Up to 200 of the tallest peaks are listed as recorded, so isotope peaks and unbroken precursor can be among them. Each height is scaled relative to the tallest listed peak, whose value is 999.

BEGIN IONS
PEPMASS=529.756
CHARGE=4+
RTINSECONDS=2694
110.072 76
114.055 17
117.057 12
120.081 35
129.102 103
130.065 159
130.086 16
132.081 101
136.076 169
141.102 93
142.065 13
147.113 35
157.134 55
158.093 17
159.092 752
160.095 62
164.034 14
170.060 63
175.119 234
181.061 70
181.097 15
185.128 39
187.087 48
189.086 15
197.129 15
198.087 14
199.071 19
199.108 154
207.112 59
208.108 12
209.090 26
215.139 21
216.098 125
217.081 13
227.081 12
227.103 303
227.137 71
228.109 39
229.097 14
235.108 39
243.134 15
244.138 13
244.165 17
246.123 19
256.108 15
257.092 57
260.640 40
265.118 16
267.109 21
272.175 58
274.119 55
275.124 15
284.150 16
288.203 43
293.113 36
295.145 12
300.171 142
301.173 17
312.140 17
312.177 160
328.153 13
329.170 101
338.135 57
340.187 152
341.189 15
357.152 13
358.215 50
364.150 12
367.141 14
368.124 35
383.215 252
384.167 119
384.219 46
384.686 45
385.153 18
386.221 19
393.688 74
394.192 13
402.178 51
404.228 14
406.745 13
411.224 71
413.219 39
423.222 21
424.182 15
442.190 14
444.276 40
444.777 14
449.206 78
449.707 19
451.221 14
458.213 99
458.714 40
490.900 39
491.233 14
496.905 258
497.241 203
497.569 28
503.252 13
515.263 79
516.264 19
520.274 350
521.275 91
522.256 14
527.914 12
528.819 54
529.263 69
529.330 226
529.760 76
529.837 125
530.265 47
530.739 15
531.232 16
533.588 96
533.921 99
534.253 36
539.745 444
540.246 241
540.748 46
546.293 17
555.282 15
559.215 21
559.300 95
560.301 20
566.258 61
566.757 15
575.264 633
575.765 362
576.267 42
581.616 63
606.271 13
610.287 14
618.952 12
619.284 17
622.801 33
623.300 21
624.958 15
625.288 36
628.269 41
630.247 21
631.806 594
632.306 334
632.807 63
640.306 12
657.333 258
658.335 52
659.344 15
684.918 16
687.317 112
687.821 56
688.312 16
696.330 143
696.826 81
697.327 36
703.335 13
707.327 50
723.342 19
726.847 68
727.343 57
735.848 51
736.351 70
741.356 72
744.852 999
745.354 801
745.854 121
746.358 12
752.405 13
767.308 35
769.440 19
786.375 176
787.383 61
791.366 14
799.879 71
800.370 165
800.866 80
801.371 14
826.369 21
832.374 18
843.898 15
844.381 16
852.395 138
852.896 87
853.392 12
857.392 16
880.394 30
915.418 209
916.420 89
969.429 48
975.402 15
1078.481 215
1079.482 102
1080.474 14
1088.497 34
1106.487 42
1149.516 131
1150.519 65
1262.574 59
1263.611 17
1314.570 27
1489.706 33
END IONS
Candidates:
1. (+42.01)-AIWSQPELAYEEHHAHR: 99%
Calculated monoisotopic mass: 2114.9922 Da
Intensity explained: 78%
Protein's organism: Homo sapiens
Precursor neutral mass: 2114.995 Da
Order taken from the database: S4-Q5
Fragment ions:
110.072 imm. H
114.055 b1
136.076 imm. Y
157.134 internal-LA-CO
158.093 y1-NH3
159.092 imm. W
160.095 imm. W isotope
175.119 y1
185.128 internal-LA
198.087 internal-SQ-H2O
199.108 internal-PE-CO
207.112 internal-AY-CO
209.090 internal-PE-H2O
215.139 internal-EL-CO
216.098 internal-SQ
227.103 internal-PE
227.137 b2
228.109 internal-PE isotope
235.108 internal-AY
243.134 internal-EL
246.123 internal-WS-CO
256.108 internal-WS-H2O
260.640 y4 2+
265.118 internal-YE-CO
267.109 internal-EH
272.175 internal-IW-CO
274.119 internal-WS
275.124 internal-HH
293.113 internal-YE
300.171 internal-IW
301.173 internal-IW isotope
312.177 y2
329.170 y5 2+
340.187 internal-PEL
341.189 internal-PEL isotope
364.150 internal-AYE
383.215 y3
384.167 internal-WSQ-H2O
384.219 y3 isotope
384.686 y6-H2O 2+
393.688 y6 2+
394.192 y6 2+ isotope
402.178 internal-WSQ
411.224 internal-PELA
413.219 b3
442.190 internal-SQPE
449.206 y7-H2O 2+
449.707 y7-H2O 2+ isotope
458.213 y7 2+
458.714 y7 2+ isotope
496.905 y12 3+
497.241 y12 3+ isotope
503.252 y4-NH3
515.263 internal-IWSQ
516.264 internal-IWSQ isotope
520.274 y4
521.275 y4 isotope
539.745 y8 2+
540.246 y8 2+ isotope
540.748 y8 2+ 2nd isotope
559.215 internal-YEEH
566.258 y9-H2O 2+
566.757 y9-H2O 2+ isotope
575.264 y9 2+
575.765 y9 2+ isotope
576.267 y9 2+ 2nd isotope
622.801 y10-H2O 2+
623.300 y10-H2O 2+ isotope
631.806 y10 2+
632.306 y10 2+ isotope
632.807 y10 2+ 2nd isotope
640.306 y5-NH3
657.333 y5
658.335 y5 isotope
659.344 y5 2nd isotope
687.317 y11-H2O 2+
687.821 y11-H2O 2+ isotope
696.330 y11 2+
696.826 y11 2+ isotope
697.327 y11 2+ 2nd isotope
703.335 internal-PELAYE
735.848 y12-H2O 2+
736.351 y12-H2O 2+ isotope
744.852 y12 2+
745.354 y12 2+ isotope
745.854 y12 2+ 2nd isotope
746.358 y12 2+ 3rd isotope
786.375 y6
787.383 y6 isotope
799.879 y13-H2O 2+
800.370 y13-NH3 2+
800.866 y13-NH3 2+ isotope
801.371 y13-NH3 2+ 2nd isotope
852.395 y14 2+
852.896 y14 2+ isotope
853.392 y14 2+ 2nd isotope
915.418 y7
916.420 y7 isotope
1078.481 y8
1079.482 y8 isotope
1149.516 y9
1150.519 y9 isotope

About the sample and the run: The biological material was derived from Homo sapiens. For digestion, trypsin was used. MS2 fragmentation method: HCD.